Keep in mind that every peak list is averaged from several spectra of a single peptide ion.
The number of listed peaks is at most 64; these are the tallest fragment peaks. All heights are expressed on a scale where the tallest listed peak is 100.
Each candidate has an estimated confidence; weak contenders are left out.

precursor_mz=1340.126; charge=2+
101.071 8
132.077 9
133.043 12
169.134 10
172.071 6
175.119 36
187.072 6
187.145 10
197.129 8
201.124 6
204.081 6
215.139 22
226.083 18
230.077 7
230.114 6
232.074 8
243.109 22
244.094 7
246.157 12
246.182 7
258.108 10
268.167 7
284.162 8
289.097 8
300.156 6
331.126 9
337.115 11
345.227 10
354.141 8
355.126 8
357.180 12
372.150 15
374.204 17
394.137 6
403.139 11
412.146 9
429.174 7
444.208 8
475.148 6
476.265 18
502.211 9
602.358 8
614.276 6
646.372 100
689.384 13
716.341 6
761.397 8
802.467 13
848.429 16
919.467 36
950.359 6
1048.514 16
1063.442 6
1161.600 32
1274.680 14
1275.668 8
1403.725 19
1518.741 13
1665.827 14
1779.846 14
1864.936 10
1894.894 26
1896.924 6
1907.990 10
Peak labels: 175.119 is y1 +R, 246.157 is y2 +A, 345.227 is y3 +V, 476.265 is y4 +M, 646.372 is y6 +GI, 761.397 is y7 +D, 848.429 is y8 +S, 919.467 is y9 +A, 1048.514 is y10 +E, 1161.600 is y11 +L, 1274.680 is y12 +I, 1403.725 is y13 +E, 1518.741 is y14 +D, 1665.827 is y15 +F, 1779.846 is y16 +N, 1894.894 is y17 +N(+0.98), 215.139 is a2, 187.072 is int EG, 230.077 is int N(+0.98)N, 230.114 is int QE-CO, 244.094 is int N(+0.98)Q, 258.108 is int QE, 300.156 is int EGL, 331.126 is int ASDG, 101.071 is Q immonium, 1275.668 is y12 M+1
Interpretation: IEN(+0.98)QEGLN(+0.98)NFDEILEASDGIMVAR
P(correct): 0.65
Alternative assignments: IENQEGLN(+0.98)N(+0.98)FDEILEASDGIMVAR (0.30)
The site of the modification is ambiguous.
Taxon: Escherichia coli

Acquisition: Derived from Escherichia coli. Spectra were acquired by HCD fragmentation.